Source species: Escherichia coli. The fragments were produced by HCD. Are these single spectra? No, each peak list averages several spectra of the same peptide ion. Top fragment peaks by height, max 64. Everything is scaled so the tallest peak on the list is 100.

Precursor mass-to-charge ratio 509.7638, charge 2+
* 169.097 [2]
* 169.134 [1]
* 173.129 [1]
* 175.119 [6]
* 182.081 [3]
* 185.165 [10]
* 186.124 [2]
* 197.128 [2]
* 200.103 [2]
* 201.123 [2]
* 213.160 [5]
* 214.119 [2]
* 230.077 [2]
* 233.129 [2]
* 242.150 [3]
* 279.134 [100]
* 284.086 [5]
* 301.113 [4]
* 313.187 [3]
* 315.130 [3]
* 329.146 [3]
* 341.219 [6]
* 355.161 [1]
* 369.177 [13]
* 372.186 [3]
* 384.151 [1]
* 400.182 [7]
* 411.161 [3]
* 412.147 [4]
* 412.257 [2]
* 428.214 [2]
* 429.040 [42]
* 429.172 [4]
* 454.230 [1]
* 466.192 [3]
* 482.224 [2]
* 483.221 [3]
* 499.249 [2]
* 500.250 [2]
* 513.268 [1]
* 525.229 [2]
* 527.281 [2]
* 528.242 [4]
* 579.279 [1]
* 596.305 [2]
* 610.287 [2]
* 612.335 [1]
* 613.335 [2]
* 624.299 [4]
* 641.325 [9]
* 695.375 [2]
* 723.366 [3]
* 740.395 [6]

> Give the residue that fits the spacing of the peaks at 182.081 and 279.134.
Gap of 97.053 observed, consistent with residue mass 97.053 for proline (P).

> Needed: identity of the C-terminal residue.
The residue is tyrosine (Y).

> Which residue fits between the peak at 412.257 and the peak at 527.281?
The gap amounts to 115.024; the matching residue is aspartate (D) at residue mass 115.027.

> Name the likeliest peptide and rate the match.
* VLQADNVPY: 99%

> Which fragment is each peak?
y1 182.081
y2 279.134
b2 213.160
b3 341.219
b4 412.257
b5 527.281
b6 641.325
b7 740.395
b6-17 624.299
b7-17 723.366
a2 185.165
a6 613.335
internal-VP-28 169.134
internal-NV-28 186.124
internal-VP 197.128
internal-QA 200.103
internal-NV 214.119
internal-DN 230.077
internal-LQ 242.150
internal-ADN 301.113
internal-LQA 313.187
internal-QAD 315.130
internal-DNV 329.146
internal-ADNV 400.182
internal-LQAD 428.214
internal-QADN 429.172

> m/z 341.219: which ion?
The m/z 341.219 peak is b3, meaning the first 3 residues (VLQ), charge 1+.

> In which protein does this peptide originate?
Glutaminase 1 (glsA1, P77454), residues 225 to 233.

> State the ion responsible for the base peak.
m/z 279.134 is assigned as y2, that is, the last 2 residues (PY), charge 1+.